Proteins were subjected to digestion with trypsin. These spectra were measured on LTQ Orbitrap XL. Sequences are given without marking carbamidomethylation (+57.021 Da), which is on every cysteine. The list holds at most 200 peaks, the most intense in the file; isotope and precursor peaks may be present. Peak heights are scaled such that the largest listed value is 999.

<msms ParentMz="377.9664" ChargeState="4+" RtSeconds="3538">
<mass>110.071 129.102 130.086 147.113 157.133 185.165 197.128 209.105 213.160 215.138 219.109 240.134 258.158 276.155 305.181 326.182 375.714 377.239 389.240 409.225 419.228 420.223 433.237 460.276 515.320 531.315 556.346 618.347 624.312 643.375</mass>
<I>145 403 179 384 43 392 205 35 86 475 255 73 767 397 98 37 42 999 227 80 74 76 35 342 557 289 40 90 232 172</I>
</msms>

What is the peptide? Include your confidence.
IVAHDKNLSAAIEK
Reliability: high, 99%

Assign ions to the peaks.
147.113 y1 | 276.155 y2 | 389.240 y3 | 460.276 y4 | 531.315 y5 | 618.347 y6 | 409.225 y11^3 | 213.160 b2 | 129.102 y1-H2O | 130.086 y1-NH3 | 185.165 a2 | 209.105 int. AH | 110.071 imm H